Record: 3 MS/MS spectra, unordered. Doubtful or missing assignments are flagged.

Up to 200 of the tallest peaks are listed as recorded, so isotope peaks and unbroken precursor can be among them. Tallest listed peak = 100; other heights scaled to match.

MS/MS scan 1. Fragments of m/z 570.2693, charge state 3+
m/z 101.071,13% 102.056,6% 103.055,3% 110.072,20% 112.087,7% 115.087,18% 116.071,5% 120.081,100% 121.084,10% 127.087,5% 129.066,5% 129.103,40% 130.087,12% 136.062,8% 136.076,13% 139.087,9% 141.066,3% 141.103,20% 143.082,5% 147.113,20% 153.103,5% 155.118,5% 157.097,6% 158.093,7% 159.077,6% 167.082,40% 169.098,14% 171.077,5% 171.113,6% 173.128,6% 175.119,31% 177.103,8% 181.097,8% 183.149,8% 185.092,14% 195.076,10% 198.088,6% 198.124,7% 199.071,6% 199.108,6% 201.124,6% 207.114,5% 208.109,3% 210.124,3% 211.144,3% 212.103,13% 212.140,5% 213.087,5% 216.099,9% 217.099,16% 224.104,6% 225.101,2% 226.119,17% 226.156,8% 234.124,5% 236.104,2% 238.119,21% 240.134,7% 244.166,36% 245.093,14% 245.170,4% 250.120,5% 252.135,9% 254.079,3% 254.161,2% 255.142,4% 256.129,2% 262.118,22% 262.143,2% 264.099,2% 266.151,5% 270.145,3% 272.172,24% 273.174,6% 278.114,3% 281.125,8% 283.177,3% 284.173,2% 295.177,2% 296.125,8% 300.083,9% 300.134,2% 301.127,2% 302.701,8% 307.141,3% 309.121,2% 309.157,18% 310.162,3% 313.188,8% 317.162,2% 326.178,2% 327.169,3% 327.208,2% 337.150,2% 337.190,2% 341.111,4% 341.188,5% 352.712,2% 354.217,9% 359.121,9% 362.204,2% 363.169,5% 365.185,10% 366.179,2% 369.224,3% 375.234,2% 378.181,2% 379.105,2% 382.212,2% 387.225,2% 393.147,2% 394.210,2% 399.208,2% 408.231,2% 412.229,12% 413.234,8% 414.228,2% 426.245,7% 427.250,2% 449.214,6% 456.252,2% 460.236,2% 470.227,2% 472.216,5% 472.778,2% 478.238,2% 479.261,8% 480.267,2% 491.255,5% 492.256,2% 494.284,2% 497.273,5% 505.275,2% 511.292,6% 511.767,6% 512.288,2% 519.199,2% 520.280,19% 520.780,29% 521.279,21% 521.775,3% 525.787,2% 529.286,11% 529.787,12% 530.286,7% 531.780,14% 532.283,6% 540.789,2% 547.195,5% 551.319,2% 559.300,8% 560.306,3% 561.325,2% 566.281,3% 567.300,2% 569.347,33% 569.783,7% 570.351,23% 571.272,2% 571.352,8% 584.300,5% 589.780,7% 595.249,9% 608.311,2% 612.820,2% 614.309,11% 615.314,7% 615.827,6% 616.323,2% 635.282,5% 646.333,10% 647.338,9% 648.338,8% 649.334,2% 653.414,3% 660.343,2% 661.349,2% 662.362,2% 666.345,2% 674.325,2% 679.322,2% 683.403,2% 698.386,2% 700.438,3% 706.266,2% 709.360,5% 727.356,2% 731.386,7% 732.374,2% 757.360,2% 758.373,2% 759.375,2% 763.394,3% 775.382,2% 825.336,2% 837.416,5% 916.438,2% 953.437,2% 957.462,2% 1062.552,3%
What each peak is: 120.081 [imm F], 129.103 [y_1-H2O], 244.166 [y_2], 262.118 [b_2], 147.113 [y_1], 245.093 [b_2-NH3], 101.071 [imm Q], 130.087 [y_1-NH3], 121.084 [imm F isotope], 252.135 [int(TPA-H2O)], 595.249 [y_5], 354.217 [int(PQK)], 313.188 [y_3-H3PO4], 226.156 [y_2-H2O], 589.780 [y_10 2+], 157.097 [y_3-H3PO4 2+], 102.056 [imm E], 234.124 [a_2], 497.273 [y_5-H3PO4], 363.169 [b_3], 266.151 [int(PAP)], 245.170 [y_2 isotope], 270.145 [int(TPA)], 732.374 [y_14-H3PO4 2+], 825.336 [y_7], 953.437 [y_8], 540.789 [y_10-H3PO4 2+], 394.210 [int(PAPQ)], 393.147 [y_3-H2O], 727.356 [y_7-H3PO4]
Ranked matches:
1. FNTPAPQKTEPSS[Phospho]PK: 85%
2. FNTPAPQKTEPS[Phospho]SPK: 10%

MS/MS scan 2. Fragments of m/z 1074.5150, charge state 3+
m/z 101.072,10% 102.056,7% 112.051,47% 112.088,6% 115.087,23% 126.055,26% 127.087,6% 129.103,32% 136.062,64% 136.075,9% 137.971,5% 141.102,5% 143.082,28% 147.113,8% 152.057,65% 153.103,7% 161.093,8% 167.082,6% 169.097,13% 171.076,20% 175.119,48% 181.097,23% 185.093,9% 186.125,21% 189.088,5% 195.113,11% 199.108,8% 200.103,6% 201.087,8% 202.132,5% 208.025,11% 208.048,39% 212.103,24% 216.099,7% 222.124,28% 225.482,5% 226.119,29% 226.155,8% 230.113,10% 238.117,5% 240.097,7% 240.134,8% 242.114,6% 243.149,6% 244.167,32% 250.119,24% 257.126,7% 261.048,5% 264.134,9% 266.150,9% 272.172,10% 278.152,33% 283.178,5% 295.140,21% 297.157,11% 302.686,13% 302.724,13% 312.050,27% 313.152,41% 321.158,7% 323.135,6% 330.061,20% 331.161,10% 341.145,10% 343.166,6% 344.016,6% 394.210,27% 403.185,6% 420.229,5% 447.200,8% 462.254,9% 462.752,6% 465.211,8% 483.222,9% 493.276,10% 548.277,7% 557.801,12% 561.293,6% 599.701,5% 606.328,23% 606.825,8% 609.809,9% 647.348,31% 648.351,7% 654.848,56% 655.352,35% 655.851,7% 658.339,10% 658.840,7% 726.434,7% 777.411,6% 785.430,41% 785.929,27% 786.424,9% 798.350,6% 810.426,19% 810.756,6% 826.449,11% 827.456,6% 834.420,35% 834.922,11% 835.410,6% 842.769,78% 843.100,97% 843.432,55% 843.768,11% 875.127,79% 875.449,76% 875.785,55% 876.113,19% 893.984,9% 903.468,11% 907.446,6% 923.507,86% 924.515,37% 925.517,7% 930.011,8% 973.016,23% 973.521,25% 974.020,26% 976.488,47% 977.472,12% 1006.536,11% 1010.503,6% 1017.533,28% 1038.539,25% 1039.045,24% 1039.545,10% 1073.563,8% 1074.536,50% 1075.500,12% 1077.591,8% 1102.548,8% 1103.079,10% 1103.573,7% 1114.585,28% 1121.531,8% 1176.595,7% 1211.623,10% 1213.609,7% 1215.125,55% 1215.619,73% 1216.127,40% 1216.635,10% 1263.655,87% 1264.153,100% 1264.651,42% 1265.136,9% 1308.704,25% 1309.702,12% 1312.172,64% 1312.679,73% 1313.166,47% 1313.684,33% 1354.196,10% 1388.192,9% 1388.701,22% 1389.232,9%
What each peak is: 1264.153 [y_24 2+ isotope], 1263.655 [y_24 2+], 1215.619 [y_23 2+ isotope], 1312.679 [y_25 2+ isotope], 1312.172 [y_25 2+], 654.848 [y_13 2+], 1215.125 [y_23 2+], 175.119 [y_1], 1264.651 [y_24 2+ 2nd isotope], 313.152 [b_4-H2O], 1216.127 [y_23 2+ 2nd isotope], 655.352 [y_13 2+ isotope], 647.348 [y_6], 1114.585 [y_11], 143.082 [b_2], 222.124 [y_4-H2O 2+], 1017.533 [y_10], 974.020 [y_19 2+ 2nd isotope], 1038.539 [y_20 2+], 973.521 [y_19 2+ isotope], 1308.704 [y_13], 212.103 [b_3-H2O], 1039.045 [y_20 2+ isotope], 115.087 [a_2], 973.016 [y_19 2+], 606.328 [y_12 2+], 1309.702 [y_13 isotope], 557.801 [y_11 2+], 1216.635 [y_23 2+ 3rd isotope], 101.072 [imm Q], 230.113 [b_3], 1211.623 [y_12], 1039.545 [y_20 2+ 2nd isotope], 331.161 [b_4], 893.984 [y_17 2+], 606.825 [y_12 2+ isotope], 655.851 [y_13 2+ 2nd isotope], 648.351 [y_6 isotope], 548.277 [y_5], 112.088 [imm R-NH3]
Ranked matches:
1. AASTST[Phospho]PPPQQMSARPPQPPPPTTAVSASQR: 75%
2. AASTS[Phospho]TPPPQQMSARPPQPPPPTTAVSASQR: 15%

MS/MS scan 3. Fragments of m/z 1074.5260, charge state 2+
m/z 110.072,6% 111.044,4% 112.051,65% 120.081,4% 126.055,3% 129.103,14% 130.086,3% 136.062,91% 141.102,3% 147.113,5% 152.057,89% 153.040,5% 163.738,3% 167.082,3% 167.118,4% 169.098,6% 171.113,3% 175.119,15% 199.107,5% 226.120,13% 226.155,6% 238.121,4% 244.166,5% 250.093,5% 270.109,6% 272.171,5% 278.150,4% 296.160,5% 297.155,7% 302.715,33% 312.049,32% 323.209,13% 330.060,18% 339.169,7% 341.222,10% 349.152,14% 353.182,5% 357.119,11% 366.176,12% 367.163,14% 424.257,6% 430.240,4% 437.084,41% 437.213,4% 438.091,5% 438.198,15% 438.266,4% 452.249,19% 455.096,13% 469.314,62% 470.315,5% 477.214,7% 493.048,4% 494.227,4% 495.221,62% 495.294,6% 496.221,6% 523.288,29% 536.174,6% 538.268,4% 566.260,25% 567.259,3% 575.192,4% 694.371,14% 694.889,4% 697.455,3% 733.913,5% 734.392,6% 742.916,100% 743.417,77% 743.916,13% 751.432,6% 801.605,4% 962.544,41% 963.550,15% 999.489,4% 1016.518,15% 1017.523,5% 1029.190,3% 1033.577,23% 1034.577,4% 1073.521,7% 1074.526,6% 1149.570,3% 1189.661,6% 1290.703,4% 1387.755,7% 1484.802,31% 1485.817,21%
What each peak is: 742.916 [y_15 2+], 743.417 [y_15 2+ isotope], 495.221 [b_6-H3PO4], 469.314 [y_4], 962.544 [y_9], 1484.802 [y_15], 523.288 [int(PPTGVA)], 566.260 [b_7-H3PO4], 1033.577 [y_10], 1485.817 [y_15 isotope], 452.249 [int(PPTGV)], 963.550 [y_9 isotope], 438.198 [b_5-H3PO4], 367.163 [b_4-H3PO4], 129.103 [y_1-H2O], 323.209 [int(PPK)], 226.120 [int(PAG)], 743.916 [y_15 2+ 2nd isotope], 366.176 [int(PNGP)], 297.155 [int(PAGA)], 1387.755 [y_14], 734.392 [y_15-NH3 2+], 1074.526 [prec 2+], 1189.661 [y_12], 536.174 [b_5], 270.109 [b_3-H3PO4], 496.221 [b_6-H3PO4 isotope], 751.432 [y_7], 147.113 [y_1], 470.315 [y_4 isotope], 296.160 [int(PPT)], 353.182 [int(PPTG)], 733.913 [y_15-H2O 2+], 575.192 [b_6-H2O], 1034.577 [y_10 isotope], 278.150 [int(PPT-H2O)], 1290.703 [y_13], 130.086 [y_1-NH3], 567.259 [b_7-H3PO4 isotope]
Ranked matches:
1. [Acetyl]-S[Phospho]ASPAGAPPTGVAPNGPQPPKK: 55%
2. [Acetyl]-SAS[Phospho]PAGAPPTGVAPNGPQPPKK: 40%

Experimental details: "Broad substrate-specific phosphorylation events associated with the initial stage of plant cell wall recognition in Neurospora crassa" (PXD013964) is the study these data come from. The sample comes from Neurospora crassa. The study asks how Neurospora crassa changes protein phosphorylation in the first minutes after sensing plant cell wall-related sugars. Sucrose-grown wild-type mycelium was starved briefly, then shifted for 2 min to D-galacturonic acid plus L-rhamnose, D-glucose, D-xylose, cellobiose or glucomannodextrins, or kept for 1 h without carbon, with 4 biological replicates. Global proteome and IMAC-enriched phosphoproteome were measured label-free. Digestion: trypsin. Recorded on Q Exactive.